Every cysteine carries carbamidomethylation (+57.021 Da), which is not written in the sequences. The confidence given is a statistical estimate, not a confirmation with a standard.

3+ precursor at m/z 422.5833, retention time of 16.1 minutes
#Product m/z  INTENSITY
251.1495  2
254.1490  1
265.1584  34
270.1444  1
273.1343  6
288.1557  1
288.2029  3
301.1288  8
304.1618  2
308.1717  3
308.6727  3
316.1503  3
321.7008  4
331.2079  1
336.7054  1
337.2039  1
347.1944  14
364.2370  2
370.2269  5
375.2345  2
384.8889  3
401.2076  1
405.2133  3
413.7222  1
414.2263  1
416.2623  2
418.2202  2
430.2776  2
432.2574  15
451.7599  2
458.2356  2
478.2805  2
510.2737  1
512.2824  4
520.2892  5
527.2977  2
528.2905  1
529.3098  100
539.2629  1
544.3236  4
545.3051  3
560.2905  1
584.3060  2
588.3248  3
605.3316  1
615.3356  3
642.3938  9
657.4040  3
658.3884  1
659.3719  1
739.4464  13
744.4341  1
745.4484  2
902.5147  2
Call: LIHYPPLKER
Assignment confidence: medium, 75%
Other candidates: LIHYPLPKER, very low, 25%
Matched peaks for the first candidate: {"304.1618": "y2", "432.2574": "y3", "642.3938": "y5", "321.7008": "y5²⁺", "739.4464": "y6", "370.2269": "y6²⁺", "902.5147": "y7", "451.7599": "y7²⁺", "520.2892": "y8²⁺", "347.1944": "y8³⁺", "384.8889": "y9³⁺", "364.2370": "b3", "527.2977": "b4"}

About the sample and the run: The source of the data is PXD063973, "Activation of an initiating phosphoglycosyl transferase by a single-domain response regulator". The sample comes from Myxococcus xanthus DK 1622. Recorded for this sample: strain: DK1622 background; material: cells. Digestion protease: trypsin. Instrument: Orbitrap Exploris 480, HCD.